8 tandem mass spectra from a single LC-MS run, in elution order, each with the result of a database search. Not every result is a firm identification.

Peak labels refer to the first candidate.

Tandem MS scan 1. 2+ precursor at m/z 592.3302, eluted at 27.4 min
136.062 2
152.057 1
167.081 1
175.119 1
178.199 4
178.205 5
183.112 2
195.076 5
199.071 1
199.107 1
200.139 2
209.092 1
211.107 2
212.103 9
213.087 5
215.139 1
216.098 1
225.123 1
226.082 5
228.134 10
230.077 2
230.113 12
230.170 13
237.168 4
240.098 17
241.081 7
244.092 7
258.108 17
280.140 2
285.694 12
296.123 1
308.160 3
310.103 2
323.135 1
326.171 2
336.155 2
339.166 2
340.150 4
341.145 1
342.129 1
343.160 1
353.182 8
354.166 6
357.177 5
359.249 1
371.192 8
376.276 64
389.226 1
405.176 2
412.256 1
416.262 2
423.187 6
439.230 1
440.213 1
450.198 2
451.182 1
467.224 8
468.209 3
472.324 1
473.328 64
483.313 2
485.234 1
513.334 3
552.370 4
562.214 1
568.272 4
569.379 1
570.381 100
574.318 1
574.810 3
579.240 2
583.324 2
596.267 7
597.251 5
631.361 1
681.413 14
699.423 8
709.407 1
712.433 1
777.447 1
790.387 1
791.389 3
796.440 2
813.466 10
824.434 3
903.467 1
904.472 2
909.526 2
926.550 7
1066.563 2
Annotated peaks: y1 376.28, y2 473.33, y3 570.38, y4 699.42, y5 813.47, y6 926.55, b2 258.11, b3 371.19, b4 485.23, y1-NH3 359.25, y3-H2O 552.37, y4-H2O 681.41, y5-NH3 796.44, y6-NH3 909.53, b2-H2O 240.10, b2-NH3 241.08, b3-H2O 353.18, b3-NH3 354.17, b4-H2O 467.22, b4-NH3 468.21, b5-H2O 596.27, b5-NH3 597.25, a2 230.11, precursor-H2O 2+ 583.32, int. LN-CO 200.14, int. NE-CO 216.10, int. NE-H2O 226.08, int. LN 228.13, int. NE 244.09, int. NEP-H2O 323.14, int. ELN-H2O 339.17, int. NEP 341.15, int. ELN 357.18, cleaved tag 230.17
Interpretation: QELNEPPK[+229.1629], 0.99
Elemental formula: C49[13C]4H87N12[15N]O17; Calculated mass: 1182.6447 Da; Neutral mass: 1182.646 Da

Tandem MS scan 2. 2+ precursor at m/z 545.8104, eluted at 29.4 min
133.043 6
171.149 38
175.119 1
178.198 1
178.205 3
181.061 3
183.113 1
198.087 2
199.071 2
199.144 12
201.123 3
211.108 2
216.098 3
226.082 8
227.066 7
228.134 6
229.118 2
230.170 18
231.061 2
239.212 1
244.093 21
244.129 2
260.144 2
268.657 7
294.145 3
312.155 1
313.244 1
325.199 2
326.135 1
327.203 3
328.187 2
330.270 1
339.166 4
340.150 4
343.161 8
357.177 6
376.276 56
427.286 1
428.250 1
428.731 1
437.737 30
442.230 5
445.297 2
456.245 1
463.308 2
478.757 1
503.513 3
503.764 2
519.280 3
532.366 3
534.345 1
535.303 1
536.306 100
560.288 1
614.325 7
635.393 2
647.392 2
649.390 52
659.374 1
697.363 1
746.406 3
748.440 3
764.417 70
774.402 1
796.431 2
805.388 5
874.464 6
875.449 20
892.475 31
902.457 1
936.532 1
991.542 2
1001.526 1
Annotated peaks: y1 376.28, y2 536.31, y3 649.39, y4 764.42, y5 892.48, y6 991.54, b2 199.14, b3 327.20, b4 442.23, y2-NH3 519.28, y4-H2O 746.41, y5-H2O 874.46, y5-NH3 875.45, y5-H2O 2+ 437.74, a2 171.15, int. DL-CO 201.12, int. QD-CO 216.10, int. VQ 228.13, int. DL 229.12, int. QD 244.09, int. VQD 343.16, int. QDL 357.18, int. VQDL 456.25, imm(C(cam)) 133.04, cleaved tag 230.17
Interpretation: VVQDLC[+57.0215]K[+229.1629], 0.99
Elemental formula: C44[13C]4H84N11[15N]O14S; Calculated mass: 1089.6055 Da; Neutral mass: 1089.606 Da

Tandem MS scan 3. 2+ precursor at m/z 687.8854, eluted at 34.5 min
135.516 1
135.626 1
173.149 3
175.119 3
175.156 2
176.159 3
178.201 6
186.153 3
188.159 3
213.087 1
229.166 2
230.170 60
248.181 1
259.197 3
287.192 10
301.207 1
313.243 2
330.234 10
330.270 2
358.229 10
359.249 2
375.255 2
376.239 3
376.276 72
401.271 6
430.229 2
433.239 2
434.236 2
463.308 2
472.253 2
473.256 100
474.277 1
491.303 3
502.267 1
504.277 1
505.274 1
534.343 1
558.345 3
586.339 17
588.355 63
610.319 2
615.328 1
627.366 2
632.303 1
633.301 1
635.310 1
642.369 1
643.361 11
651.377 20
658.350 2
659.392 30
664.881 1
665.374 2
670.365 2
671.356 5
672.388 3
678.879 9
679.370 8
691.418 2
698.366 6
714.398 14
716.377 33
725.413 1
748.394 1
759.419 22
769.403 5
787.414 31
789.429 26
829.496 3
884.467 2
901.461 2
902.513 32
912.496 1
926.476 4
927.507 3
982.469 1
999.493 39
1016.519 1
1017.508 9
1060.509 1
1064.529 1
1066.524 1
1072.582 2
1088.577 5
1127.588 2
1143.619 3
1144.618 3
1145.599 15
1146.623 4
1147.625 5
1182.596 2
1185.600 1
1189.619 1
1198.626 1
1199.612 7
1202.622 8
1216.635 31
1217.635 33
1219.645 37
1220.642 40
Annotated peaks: -
Interpretation: not identified
Neutral mass: 1373.756 Da

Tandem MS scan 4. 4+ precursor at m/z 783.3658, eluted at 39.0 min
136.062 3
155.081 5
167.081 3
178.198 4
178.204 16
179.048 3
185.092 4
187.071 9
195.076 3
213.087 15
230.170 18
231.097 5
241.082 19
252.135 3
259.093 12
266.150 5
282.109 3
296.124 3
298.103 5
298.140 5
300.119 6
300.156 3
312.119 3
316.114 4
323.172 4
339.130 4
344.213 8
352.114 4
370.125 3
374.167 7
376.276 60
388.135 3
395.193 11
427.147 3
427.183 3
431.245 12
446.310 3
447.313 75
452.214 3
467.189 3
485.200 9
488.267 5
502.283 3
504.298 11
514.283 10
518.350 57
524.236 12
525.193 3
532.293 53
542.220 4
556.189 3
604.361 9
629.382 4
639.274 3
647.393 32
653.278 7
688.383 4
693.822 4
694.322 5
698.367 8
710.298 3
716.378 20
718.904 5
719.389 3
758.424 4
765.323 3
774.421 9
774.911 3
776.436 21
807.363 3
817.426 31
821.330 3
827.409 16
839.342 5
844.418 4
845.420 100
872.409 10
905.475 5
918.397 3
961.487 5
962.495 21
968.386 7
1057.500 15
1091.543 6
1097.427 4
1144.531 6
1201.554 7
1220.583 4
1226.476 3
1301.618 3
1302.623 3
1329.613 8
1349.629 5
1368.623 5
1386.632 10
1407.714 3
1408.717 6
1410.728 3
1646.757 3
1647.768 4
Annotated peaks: y1 376.28, y2 447.31, y3 518.35, y4 647.39, y5 776.44, y6 905.48, y7 962.50, y8 1091.54, y9 1220.58, y10 1349.63, y13 1646.76, y14 2+ 872.41, b1 344.21, b2 431.25, b3 532.29, b5 716.38, b6 845.42, b8 1057.50, b9 1144.53, b10 1201.55, b11 1329.61, b12 1386.63, y4-H2O 629.38, y5-H2O 758.42, b3-H2O 514.28, b5-H2O 698.37, b6-H2O 827.41, b12-H2O 1368.62, a3 504.30, a5 688.38, a6 817.43, a11 1301.62, int. GP 155.08, int. PS-H2O 167.08, int. PS 185.09, int. EG 187.07, int. PD 213.09, int. EE-CO 231.10, int. EE-H2O 241.08, int. GPP 252.14, int. EE 259.09, int. PPA 266.15, int. PDS-H2O 282.11, int. EEG-H2O 298.10, int. PAE 298.14, int. PDS 300.12, int. EEG 316.11, int. GPPA 323.17, int. EEE-H2O 370.13, int. EEE 388.14, int. PPAE 395.19, int. PAEE 427.18, int. PDSGQ 485.20, int. PPAEE 524.24, int. PDSGQG 542.22, int. PPAEEE 653.28, cleaved tag 230.17, a11 13C 1302.62, y13 13C 1647.77
Interpretation: [+229.1629]-NSTPSEPDSGQGPPAEEEEGEEEAAK[+229.1629] with an M+1 precursor, 0.99
Elemental formula: C123[13C]8H203N31[15N]2O55; Calculated mass: 3128.4311 Da; Neutral mass: 3129.434 Da (M+1 peak)

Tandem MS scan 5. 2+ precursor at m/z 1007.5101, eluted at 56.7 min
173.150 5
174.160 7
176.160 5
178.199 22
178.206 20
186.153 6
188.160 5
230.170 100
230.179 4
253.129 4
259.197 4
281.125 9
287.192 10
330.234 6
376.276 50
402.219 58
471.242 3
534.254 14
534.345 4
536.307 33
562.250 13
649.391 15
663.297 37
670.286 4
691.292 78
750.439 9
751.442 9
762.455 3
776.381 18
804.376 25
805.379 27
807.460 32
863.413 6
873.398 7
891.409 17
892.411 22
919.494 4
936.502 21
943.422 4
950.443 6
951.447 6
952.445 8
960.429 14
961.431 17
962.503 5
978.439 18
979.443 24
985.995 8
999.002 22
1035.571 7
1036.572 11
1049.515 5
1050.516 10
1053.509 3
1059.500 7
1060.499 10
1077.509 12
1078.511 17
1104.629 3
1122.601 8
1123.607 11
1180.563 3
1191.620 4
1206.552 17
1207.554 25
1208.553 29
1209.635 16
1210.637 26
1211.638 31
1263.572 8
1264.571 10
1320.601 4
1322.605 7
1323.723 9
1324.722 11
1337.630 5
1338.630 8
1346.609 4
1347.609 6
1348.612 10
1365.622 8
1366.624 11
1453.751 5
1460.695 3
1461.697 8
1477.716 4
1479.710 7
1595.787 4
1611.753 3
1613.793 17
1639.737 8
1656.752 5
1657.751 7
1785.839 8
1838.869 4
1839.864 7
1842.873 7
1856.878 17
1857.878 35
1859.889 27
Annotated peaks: y1 376.28, y2 536.31, y3 649.39, y4 750.44, y5 807.46, y6 936.50, y7 1035.57, y8 1122.60, y9 1209.64, b1 287.19, b2 402.22, b3 562.25, b4 691.29, b5 804.38, b6 891.41, b7 978.44, b8 1077.51, b9 1206.55, b10 1263.57, b12 1477.72, y9-H2O 1191.62, b6-H2O 873.40, b7-H2O 960.43, b8-H2O 1059.50, b11-H2O 1346.61, a1 259.20, a3 534.25, a4 663.30, a5 776.38, a6 863.41, a7 950.44, a8 1049.52, cleaved tag 230.17, y4 13C 751.44, b5 13C 805.38, b6 13C 892.41, a7 13C 951.45, a7 13C2 952.45, b7-H2O 13C 961.43, b7 13C 979.44, y7 13C 1036.57, a8 13C 1050.52, b8-H2O 13C 1060.50, b8 13C 1078.51, y8 13C 1123.61, b9 13C 1207.55, b9 13C2 1208.55, y9 13C 1210.64, y9 13C2 1211.64, b10 13C 1264.57, b11-H2O 13C 1347.61, b11-H2O 13C2 1348.61
Interpretation: [+229.1629]-GDC[+57.0215]EISSVEGTLC[+57.0215]K[+229.1629] with an M+1 precursor, 0.99
Elemental formula: C77[13C]8H143N19[15N]2O30S2; Calculated mass: 2011.9960 Da; Neutral mass: 2013.006 Da (M+1 peak)

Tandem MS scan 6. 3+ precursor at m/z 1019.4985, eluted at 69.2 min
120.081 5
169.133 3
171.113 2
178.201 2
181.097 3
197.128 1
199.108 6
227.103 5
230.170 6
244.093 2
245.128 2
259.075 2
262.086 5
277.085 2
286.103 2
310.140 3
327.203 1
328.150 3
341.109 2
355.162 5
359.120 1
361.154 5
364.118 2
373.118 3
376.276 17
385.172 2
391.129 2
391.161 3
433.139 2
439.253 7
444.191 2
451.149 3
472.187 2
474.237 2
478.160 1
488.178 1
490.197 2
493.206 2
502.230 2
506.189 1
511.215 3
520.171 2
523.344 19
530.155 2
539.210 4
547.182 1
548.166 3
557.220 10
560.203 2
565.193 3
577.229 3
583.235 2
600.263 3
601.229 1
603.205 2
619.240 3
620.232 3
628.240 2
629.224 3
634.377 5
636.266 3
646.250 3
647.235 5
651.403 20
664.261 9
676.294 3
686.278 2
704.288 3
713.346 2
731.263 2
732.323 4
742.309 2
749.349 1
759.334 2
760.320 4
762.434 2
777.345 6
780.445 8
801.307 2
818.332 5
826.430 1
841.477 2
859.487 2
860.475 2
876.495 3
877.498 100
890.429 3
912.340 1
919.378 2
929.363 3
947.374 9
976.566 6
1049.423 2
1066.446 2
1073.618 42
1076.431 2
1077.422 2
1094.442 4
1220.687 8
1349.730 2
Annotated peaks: y1 376.28, y2 523.34, y3 651.40, y4 780.45, y5 877.50, y5 2+ 439.25, y6 976.57, y7 1073.62, y8 1220.69, y9 1349.73, b4 451.15, b5 565.19, b6 664.26, b7 777.35, b8 890.43, y3-NH3 634.38, y4-H2O 762.43, y5-H2O 859.49, y5-NH3 860.48, b3-H2O 286.10, b4-H2O 433.14, b5-H2O 547.18, b5-NH3 548.17, b6-CH4SO 600.26, b6-H2O 646.25, b6-NH3 647.24, b7-CH4SO 713.35, b7-H2O 759.33, b7-NH3 760.32, b8-CH4SO 826.43, a6 636.27, a7 749.35, int. PV-CO 169.13, int. PT-CO 171.11, int. PT-H2O 181.10, int. PV 197.13, int. PT 199.11, int. PE 227.10, int. NE 244.09, int. FP 245.13, int. EM[+15.9949]-H2O 259.08, int. M[+15.9949]N 262.09, int. EM[+15.9949] 277.09, int. PTE-H2O 310.14, int. NVL 327.20, int. PTE 328.15, int. PEQ 355.16, int. EGGD 359.12, int. M[+15.9949]NV 361.15, int. SEM[+15.9949] 364.12, int. EM[+15.9949]N-H2O 373.12, int. PTEG 385.17, int. EM[+15.9949]N 391.13, int. FNE 391.16, int. M[+15.9949]NVL 474.24, int. SEM[+15.9949]N 478.16, int. EM[+15.9949]NV 490.20, int. PEQF 502.23, int. DFNE 506.19, int. PTEGGD 557.22, imm(F) 120.08, cleaved tag 230.17
Interpretation: SSEM[+15.9949]NVLIPTEGGDFNEFPVPEQFK[+229.1629], 0.99
Elemental formula: C134[13C]4H207N30[15N]O45S; Calculated mass: 3055.4688 Da; Neutral mass: 3055.474 Da

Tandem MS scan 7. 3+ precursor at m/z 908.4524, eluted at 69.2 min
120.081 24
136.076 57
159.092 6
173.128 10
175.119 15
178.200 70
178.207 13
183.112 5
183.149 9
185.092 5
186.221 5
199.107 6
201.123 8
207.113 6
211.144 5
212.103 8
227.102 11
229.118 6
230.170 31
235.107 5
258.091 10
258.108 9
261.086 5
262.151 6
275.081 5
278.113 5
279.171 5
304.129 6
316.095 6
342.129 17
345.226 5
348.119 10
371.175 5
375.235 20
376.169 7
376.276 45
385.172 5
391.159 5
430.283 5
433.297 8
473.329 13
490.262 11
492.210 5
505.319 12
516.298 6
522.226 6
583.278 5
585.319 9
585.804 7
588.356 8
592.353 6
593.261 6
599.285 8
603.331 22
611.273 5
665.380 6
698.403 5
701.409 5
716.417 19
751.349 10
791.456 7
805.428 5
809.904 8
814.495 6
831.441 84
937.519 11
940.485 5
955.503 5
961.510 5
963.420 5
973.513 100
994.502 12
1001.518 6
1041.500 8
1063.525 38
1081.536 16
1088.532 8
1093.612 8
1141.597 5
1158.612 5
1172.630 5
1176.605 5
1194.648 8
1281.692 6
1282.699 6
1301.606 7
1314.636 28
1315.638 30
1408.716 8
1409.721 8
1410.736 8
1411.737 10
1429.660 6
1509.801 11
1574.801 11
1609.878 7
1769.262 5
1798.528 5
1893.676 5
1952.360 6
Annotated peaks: y1 175.12, y2 262.15, y3 375.24, y4 490.26, y8 973.51, y9 1088.53, y11 1314.64, y12 1429.66, b4 516.30, b5 603.33, b6 716.42, b7 831.44, b8 994.50, b9 1081.54, b12 1408.72, y8-H2O 955.50, b5-H2O 585.32, b6-H2O 698.40, b9-H2O 1063.53, b10-H2O 1176.61, int. DPE 342.13, int. PC[+57.0215]I 371.18, int. PC[+57.0215]ILD 599.29, imm(Y) 136.08, cleaved tag 230.17, y11 13C 1315.64, b12 13C 1409.72, b12 13C2 1410.74, b12 13C3 1411.74
Interpretation: [+229.1629]-GAGTSLDYSLVDPEDPC[+57.0215]ILDISR with an M+1 precursor, 0.99
Elemental formula: C114[13C]4H189N28[15N]O42S; Calculated mass: 2721.3370 Da; Neutral mass: 2722.335 Da (M+1 peak)

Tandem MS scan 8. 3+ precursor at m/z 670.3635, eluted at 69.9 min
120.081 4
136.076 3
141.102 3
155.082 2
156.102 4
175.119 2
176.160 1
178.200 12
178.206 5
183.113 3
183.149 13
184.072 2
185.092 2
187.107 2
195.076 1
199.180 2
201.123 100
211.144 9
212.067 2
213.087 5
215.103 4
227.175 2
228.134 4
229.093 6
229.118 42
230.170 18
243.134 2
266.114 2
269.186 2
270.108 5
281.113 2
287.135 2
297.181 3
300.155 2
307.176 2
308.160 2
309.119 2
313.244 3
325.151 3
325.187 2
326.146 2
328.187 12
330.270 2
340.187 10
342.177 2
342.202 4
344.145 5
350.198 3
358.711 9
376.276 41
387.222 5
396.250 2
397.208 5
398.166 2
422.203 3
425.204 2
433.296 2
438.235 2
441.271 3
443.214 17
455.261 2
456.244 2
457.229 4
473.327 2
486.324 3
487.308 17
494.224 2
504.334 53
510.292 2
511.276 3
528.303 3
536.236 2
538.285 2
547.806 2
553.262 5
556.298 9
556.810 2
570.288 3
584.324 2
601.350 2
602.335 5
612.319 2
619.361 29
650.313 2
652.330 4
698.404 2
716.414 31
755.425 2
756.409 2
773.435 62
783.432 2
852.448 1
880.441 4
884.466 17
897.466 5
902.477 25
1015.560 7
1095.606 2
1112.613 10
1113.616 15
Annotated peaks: y1 376.28, y2 504.33, y3 619.36, y4 716.41, y4 2+ 358.71, y5 773.44, y5 2+ 387.22, y6 902.48, y7 1015.56, y8 1112.61, y8 2+ 556.81, b2 229.12, b3 328.19, b4 443.21, b5 556.30, b8 897.47, y2-H2O 486.32, y2-NH3 487.31, y3-H2O 601.35, y3-NH3 602.34, y4-H2O 698.40, y4-NH3 2+ 350.20, y5-H2O 755.43, y5-NH3 756.41, y6-H2O 884.47, y8-H2O 2+ 547.81, b4-H2O 425.20, b5-H2O 538.29, b8-NH3 880.44, a2 201.12, a5 528.30, int. GP 155.08, int. PL-CO 183.15, int. PD-CO 185.09, int. VD-CO 187.11, int. LL-CO 199.18, int. PL 211.14, int. PD 213.09, int. VD 215.10, int. LL 227.18, int. LN 228.13, int. NN 229.09, int. LE 243.13, int. GPD 270.11, int. LEG 300.16, int. NPL 325.19, int. NNP 326.15, int. PLE 340.19, int. LNN 342.18, int. DLL 342.20, int. PLEG 397.21, int. GPDQ 398.17, int. IVDL 441.27, int. LLNN 455.26, int. DLLN 456.24, cleaved tag 230.17
Interpretation: DIVDLLNNPLEGPDQK[+229.1629], 0.99
Elemental formula: C85[13C]4H146N21[15N]O30; Calculated mass: 2008.0680 Da; Neutral mass: 2008.069 Da

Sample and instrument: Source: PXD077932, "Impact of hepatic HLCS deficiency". Sampled organism(s): Mus musculus. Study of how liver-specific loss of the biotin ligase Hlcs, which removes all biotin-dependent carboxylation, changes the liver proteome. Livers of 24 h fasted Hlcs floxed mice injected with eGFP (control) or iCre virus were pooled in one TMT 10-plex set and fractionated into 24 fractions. Experimental condition: run type: fraction series; material: liver; genotype: Hlcs floxed; time: 24 h fasted; tmt mix: eGFP-injected control and iCre-injected Hlcs liver knockout; fraction: 17. The sample was digested using trypsin. Data were collected with HCD fragmentation on Orbitrap Fusion Lumos.